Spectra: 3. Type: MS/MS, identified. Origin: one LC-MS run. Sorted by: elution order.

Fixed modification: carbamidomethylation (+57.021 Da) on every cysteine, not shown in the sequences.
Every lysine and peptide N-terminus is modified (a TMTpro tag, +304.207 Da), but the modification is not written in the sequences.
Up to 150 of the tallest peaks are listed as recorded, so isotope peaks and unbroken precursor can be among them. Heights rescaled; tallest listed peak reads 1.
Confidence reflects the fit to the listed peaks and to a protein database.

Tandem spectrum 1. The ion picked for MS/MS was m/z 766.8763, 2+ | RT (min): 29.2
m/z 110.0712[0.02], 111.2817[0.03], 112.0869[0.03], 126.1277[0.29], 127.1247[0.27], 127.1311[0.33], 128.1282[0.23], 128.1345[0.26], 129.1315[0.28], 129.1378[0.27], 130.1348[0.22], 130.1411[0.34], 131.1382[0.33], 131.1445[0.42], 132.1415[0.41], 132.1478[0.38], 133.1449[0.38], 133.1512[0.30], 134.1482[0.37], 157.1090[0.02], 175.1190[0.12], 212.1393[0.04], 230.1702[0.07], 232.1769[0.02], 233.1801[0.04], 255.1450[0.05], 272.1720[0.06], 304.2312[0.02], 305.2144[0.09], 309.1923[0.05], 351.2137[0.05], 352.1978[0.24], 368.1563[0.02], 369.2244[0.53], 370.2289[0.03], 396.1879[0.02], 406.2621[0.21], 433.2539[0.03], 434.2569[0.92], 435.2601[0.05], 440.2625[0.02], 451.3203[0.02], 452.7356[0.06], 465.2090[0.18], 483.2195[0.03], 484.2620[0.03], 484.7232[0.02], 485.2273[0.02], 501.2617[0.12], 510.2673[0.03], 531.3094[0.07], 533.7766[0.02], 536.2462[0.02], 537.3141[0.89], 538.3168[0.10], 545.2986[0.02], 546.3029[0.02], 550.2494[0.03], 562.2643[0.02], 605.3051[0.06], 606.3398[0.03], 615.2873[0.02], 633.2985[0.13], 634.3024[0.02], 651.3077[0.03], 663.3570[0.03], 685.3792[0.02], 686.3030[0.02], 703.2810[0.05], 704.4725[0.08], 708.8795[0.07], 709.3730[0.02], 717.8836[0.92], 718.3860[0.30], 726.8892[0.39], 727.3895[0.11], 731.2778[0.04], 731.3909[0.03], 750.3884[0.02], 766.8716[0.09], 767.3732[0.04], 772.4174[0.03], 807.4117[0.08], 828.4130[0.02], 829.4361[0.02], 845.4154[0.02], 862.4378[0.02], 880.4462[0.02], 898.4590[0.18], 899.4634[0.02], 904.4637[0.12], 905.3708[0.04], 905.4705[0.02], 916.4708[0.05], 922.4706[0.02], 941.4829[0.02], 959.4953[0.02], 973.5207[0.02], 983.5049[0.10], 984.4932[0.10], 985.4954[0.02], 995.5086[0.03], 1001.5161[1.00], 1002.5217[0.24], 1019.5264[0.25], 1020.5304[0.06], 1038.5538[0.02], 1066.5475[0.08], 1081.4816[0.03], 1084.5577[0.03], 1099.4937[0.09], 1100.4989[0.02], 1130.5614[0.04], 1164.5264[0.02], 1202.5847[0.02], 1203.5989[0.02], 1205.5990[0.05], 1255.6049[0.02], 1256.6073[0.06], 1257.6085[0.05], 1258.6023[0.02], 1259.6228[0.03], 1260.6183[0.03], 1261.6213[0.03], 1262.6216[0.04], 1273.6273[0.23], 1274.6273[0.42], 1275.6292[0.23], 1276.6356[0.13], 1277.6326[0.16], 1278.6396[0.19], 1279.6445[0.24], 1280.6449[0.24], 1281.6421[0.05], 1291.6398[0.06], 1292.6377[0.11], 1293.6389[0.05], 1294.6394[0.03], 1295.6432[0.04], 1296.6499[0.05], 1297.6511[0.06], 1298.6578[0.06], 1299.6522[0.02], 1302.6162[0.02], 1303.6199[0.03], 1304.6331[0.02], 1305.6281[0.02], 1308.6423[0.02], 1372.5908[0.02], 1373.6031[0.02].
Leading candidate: EPPGSGS(ph)PAPPR
Est. probability: 99%
Chemical formula: C57[13C]7H103N16[15N]2O23P | Error: +1.6 ppm | From protein: G patch domain-containing protein 8 (GPATCH8, Q9UKJ3)
Annotation: 112.09 -> immonium R-NH3 | 126.13 -> reporter | 127.12 -> reporter | 127.13 -> reporter | 128.13 -> reporter | 128.13 -> reporter | 129.13 -> reporter | 129.14 -> reporter | 130.13 -> reporter | 130.14 -> reporter | 131.14 -> reporter | 131.14 -> reporter | 132.14 -> reporter | 132.15 -> reporter | 133.14 -> reporter | 133.15 -> reporter | 134.15 -> reporter | 157.11 -> y1-H2O | 175.12 -> y1 | 255.15 -> y2-NH3 | 272.17 -> y2 | 305.21 -> tag ion | 351.21 -> y3-H2O | 352.20 -> y3-NH3 | 369.22 -> y3 | 370.23 -> y3 isotope | 396.19 -> int PPGSG | 406.26 -> a1 | 434.26 -> b1 | 435.26 -> b1 isotope | 440.26 -> y4 | 452.74 -> y10-H3PO4++ | 501.26 -> y11-H3PO4++ | 531.31 -> b2 | 537.31 -> y5 | 538.32 -> y5 isotope | 550.25 -> y11++ | 606.34 -> y6-H3PO4 | 663.36 -> y7-H3PO4 | 685.38 -> b4 | 686.30 -> y6-H2O | 717.88 -> prec-H3PO4++ | 718.39 -> prec-H3PO4++ isotope | 750.39 -> y8-H3PO4 | 766.87 -> prec++ | 767.37 -> prec++ isotope | 772.42 -> b5 | 807.41 -> y9-H3PO4 | 829.44 -> b6 | 898.46 -> b7-H3PO4 | 899.46 -> b7-H3PO4 isotope | 904.46 -> y10-H3PO4 | 905.47 -> y10-H3PO4 isotope | 995.51 -> b8-H3PO4 | 1001.52 -> y11-H3PO4 | 1002.52 -> y11-H3PO4 isotope | 1066.55 -> b9-H3PO4 | 1081.48 -> y11-H2O | 1099.49 -> y11 | 1100.50 -> y11 isotope | 1164.53 -> b9

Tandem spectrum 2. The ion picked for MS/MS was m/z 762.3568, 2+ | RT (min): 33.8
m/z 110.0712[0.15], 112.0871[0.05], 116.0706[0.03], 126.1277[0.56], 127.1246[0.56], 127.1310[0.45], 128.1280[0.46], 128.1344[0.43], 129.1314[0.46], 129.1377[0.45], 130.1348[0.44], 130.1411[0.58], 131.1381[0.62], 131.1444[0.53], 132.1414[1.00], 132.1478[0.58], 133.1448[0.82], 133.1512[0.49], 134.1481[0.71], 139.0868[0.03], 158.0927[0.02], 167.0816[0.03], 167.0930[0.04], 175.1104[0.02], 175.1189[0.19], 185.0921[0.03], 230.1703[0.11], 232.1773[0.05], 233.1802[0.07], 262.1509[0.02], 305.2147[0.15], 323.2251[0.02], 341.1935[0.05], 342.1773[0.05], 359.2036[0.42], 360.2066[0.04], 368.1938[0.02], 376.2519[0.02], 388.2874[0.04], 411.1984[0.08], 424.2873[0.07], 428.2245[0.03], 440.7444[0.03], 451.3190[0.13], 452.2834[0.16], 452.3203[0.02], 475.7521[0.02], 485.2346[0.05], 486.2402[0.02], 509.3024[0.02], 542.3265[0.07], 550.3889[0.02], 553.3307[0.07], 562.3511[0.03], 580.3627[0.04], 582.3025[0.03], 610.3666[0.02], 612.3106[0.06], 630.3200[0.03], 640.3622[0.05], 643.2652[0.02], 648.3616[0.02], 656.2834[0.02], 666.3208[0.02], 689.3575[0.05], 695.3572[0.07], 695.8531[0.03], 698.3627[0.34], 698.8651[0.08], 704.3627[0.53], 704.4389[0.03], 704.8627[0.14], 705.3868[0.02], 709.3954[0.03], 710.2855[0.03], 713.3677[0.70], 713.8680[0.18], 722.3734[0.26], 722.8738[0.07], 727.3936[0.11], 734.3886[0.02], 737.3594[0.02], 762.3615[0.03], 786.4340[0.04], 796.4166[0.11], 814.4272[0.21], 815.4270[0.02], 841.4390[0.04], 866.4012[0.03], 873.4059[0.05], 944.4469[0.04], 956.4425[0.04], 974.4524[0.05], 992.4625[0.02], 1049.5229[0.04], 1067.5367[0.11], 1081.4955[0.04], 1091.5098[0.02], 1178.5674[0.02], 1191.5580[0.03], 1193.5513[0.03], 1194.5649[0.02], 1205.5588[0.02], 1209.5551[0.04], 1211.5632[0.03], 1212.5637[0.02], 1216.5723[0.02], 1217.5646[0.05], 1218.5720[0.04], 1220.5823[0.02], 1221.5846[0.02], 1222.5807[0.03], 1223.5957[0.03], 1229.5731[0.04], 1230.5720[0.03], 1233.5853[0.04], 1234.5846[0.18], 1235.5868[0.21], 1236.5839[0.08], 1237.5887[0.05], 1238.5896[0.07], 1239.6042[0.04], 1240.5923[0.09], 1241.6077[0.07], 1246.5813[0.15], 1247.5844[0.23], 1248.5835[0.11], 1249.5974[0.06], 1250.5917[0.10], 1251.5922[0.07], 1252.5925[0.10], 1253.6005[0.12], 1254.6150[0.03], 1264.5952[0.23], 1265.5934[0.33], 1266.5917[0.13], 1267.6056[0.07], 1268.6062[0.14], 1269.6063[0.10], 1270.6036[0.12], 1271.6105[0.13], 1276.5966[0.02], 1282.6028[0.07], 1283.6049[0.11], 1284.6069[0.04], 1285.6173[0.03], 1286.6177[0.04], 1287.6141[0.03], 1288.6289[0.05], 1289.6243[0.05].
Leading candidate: FTSSSPSS(ph)PSR
Est. probability: 98%
Chemical formula: C55[13C]7H100N15[15N]2O25P | Error: +0.1 ppm | From protein: Sorbin and SH3 domain-containing protein 2 (SORBS2, O94875)
Annotation: 112.09 -> immonium R-NH3 | 126.13 -> reporter | 127.12 -> reporter | 127.13 -> reporter | 128.13 -> reporter | 128.13 -> reporter | 129.13 -> reporter | 129.14 -> reporter | 130.13 -> reporter | 130.14 -> reporter | 131.14 -> reporter | 131.14 -> reporter | 132.14 -> reporter | 132.15 -> reporter | 133.14 -> reporter | 133.15 -> reporter | 134.15 -> reporter | 158.09 -> y1-NH3 | 175.12 -> y1 | 262.15 -> y2 | 305.21 -> tag ion | 341.19 -> y3-H2O | 342.18 -> y3-NH3 | 359.20 -> y3 | 360.21 -> y3 isotope | 424.29 -> a1 | 428.22 -> y4-H3PO4 | 452.28 -> b1 | 553.33 -> b2 | 612.31 -> y6-H3PO4 | 640.36 -> b3 | 710.29 -> y6 | 713.37 -> prec-H3PO4++ | 713.87 -> prec-H3PO4++ isotope | 727.39 -> b4 | 762.36 -> prec++ | 786.43 -> a5 | 796.42 -> b5-H2O | 814.43 -> b5 | 815.43 -> b5 isotope | 873.41 -> y9-H3PO4 | 974.45 -> y10-H3PO4 | 1067.54 -> b8-H3PO4

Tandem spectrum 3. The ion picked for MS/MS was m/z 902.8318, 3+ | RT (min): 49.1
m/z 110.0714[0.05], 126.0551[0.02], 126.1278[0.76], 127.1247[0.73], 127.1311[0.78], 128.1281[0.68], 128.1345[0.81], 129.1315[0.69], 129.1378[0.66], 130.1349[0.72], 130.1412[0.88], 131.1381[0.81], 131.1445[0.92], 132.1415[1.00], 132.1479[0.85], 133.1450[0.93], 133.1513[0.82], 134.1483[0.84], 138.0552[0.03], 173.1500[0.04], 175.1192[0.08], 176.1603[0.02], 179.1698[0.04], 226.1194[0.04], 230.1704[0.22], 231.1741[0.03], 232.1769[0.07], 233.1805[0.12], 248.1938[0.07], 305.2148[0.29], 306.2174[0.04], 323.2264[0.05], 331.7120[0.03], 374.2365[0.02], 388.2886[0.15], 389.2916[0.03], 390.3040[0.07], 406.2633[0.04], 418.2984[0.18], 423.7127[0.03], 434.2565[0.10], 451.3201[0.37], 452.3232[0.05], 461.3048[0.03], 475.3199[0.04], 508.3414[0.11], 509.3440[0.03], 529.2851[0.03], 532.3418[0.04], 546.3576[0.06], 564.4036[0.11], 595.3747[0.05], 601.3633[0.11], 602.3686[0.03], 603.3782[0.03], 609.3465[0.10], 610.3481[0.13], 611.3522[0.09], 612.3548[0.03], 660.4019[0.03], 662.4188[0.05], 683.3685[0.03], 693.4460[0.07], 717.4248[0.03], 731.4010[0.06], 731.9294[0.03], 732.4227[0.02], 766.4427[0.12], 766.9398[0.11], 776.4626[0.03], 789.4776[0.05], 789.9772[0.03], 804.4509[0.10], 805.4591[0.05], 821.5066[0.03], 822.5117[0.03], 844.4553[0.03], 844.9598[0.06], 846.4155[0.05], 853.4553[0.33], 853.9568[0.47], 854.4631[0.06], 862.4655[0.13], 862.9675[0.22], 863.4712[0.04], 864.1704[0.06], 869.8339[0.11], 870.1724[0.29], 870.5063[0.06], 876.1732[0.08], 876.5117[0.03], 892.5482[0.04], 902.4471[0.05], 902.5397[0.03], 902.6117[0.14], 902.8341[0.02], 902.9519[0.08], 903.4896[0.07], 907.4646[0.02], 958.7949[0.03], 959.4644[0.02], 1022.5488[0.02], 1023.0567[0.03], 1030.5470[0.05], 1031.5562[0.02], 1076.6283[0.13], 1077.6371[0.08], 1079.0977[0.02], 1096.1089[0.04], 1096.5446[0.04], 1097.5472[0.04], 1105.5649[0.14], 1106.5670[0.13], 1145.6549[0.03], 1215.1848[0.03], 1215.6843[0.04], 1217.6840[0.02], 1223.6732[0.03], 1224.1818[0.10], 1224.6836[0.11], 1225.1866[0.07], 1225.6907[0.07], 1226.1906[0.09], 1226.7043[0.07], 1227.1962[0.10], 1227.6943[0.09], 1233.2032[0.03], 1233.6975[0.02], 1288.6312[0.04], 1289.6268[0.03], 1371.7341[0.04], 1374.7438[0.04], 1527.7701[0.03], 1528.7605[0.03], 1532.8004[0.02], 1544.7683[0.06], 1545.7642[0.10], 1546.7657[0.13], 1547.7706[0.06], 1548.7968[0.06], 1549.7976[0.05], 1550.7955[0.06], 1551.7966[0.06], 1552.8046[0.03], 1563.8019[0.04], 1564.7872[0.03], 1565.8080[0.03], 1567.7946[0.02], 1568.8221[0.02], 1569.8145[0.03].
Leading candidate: LGAGGGSPEKS(ph)PSAQELK selected as M+1
Est. probability: 99%
Chemical formula: C96[13C]21H197N24[15N]6O39P | From protein: E3 ubiquitin-protein ligase CHIP (STUB1, Q9UNE7)
Annotation: 126.13 -> reporter | 127.12 -> reporter | 127.13 -> reporter | 128.13 -> reporter | 128.13 -> reporter | 129.13 -> reporter | 129.14 -> reporter | 130.13 -> reporter | 130.14 -> reporter | 131.14 -> reporter | 131.14 -> reporter | 132.14 -> reporter | 132.15 -> reporter | 133.15 -> reporter | 133.15 -> reporter | 134.15 -> reporter | 305.21 -> tag ion | 306.22 -> tag ion isotope | 390.30 -> a1 | 418.30 -> b1 | 451.32 -> y1 | 452.32 -> y1 isotope | 475.32 -> b2 | 546.36 -> b3 | 564.40 -> y2 | 660.40 -> b5 | 693.45 -> y3 | 717.42 -> b6 | 731.93 -> b10++ | 766.44 -> b11-H3PO4++ | 766.94 -> b11-H3PO4++ isotope | 776.46 -> a7 | 789.48 -> y9-H3PO4++ | 789.98 -> y9-H3PO4++ isotope | 804.45 -> b7 | 805.46 -> b7 isotope | 821.51 -> y4 | 822.51 -> y4 isotope | 869.83 -> prec-H3PO4+++ | 870.17 -> prec-H3PO4+++ isotope | 870.51 -> prec-H3PO4+++ 2nd isotope | 892.55 -> y5 | 907.46 -> b13++ | 1022.55 -> b16-H3PO4++ | 1023.06 -> b16-H3PO4++ isotope | 1030.55 -> b9 | 1031.56 -> b9 isotope | 1076.63 -> y7 | 1077.64 -> y7 isotope | 1079.10 -> b17-H3PO4++ | 1145.65 -> y8-H3PO4

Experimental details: Species of origin: Homo sapiens. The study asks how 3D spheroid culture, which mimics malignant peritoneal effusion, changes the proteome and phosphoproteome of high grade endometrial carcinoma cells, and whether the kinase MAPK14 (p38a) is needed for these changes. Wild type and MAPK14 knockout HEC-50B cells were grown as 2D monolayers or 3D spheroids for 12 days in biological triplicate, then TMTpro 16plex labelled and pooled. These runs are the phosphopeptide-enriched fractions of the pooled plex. Conditions of this sample: strain: HEC-50B; material: cells; time: 12 days culture; extract: phosphopeptides (Fe-NTA enrichment); mixed conditions: wild type and MAPK14 knockout, 2D monolayer and 3D spheroid; fraction: 4. For digestion, trypsin was used. Acquired on Orbitrap Exploris 480 with HCD.